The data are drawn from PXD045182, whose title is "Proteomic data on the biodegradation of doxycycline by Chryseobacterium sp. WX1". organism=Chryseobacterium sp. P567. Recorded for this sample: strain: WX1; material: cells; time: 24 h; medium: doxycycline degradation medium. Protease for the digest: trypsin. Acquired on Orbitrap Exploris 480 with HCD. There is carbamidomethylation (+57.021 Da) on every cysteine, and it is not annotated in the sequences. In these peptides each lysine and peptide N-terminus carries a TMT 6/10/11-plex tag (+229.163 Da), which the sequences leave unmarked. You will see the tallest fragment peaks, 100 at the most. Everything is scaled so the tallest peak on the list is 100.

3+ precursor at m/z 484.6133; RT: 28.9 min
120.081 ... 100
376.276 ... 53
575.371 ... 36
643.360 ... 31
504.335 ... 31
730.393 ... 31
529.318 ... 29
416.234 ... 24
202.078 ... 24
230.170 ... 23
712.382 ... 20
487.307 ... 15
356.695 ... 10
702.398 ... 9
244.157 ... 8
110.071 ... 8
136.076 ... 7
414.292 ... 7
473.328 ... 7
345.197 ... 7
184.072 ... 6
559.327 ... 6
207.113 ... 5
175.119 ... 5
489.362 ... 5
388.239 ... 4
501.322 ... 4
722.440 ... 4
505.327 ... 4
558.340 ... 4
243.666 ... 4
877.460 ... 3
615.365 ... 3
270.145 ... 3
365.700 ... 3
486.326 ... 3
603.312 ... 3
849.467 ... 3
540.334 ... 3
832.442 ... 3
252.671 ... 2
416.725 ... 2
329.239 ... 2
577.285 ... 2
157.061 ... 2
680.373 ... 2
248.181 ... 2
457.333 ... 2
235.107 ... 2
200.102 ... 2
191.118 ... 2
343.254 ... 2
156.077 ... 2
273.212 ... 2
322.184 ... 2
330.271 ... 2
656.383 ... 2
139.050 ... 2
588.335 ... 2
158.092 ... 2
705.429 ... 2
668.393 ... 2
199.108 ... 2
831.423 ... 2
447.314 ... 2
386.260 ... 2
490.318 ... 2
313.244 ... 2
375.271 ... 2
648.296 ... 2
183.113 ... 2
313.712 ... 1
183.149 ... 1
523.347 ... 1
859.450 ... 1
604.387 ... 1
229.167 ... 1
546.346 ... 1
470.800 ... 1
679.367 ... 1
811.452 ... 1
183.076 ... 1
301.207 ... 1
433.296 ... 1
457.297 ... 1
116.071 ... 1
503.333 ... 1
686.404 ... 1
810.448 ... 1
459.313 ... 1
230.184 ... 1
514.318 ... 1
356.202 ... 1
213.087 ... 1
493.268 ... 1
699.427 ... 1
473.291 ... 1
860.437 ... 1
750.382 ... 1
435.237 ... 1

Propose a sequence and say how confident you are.
#1 DALNSFAQK [secure]

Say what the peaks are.
immonium F 120.081
int(AQ) 200.102
int(SF-CO) 207.113
cleaved tag 230.170
int(SF) 235.107
y2-NH3++ 244.157
y2++ 252.671
b1 345.197
y1 376.276
a2 388.239
b2 416.234
y2-H2O 486.326
y2-NH3 487.307
a3 501.322
y2 504.335
b3 529.318
y3-NH3 558.340
y3 575.371
a4 615.365
b4 643.360
a5 702.398
b5-H2O 712.382
y4 722.440
b5 730.393
a6 849.467
b6-H2O 859.450
b6-NH3 860.437
b6 877.460